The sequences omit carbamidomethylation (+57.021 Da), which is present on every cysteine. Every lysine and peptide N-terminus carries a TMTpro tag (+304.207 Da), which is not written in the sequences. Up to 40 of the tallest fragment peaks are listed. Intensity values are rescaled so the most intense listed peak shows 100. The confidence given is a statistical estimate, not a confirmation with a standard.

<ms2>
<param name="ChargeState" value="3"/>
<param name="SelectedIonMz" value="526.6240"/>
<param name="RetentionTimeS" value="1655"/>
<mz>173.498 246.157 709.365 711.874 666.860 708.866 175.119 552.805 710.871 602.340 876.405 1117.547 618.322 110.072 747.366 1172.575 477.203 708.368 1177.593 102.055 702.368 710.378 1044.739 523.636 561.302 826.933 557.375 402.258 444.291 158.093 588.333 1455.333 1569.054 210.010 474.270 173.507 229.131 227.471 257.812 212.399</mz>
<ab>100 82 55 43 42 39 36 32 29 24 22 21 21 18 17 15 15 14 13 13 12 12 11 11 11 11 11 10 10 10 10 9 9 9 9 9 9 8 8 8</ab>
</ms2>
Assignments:
- y(1), 175.119
- y(2), 246.157
- y(4), 474.270
- y(5), 561.302
- y(6), 618.322
- y(7), 747.366
- y(8), 876.405
- y(10), 1117.547
- b(7)++, 552.805
- b(8)++, 602.340
- b(9)++, 666.860
- b(10)++, 702.368
- y(1)-NH3, 158.093
- y(2)-NH3, 229.131
- b(2)-NH3, 557.375
- imm E, 102.055
Possible sequences:
* RLQEEGSVEAR, probability 0.99
PTMs: only the fixed ones
Precursor error: +0.5 ppm
Intensity explained: 44%
Cleavages seen: 9 of 10
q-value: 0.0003
Observed mass: 1576.850 Da
Order not shown by the fragments: L2-Q3

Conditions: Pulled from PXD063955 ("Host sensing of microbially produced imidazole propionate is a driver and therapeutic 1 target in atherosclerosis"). Sample source (organism): Mus musculus. Protease: trypsin. Acquired on Orbitrap Fusion with HCD.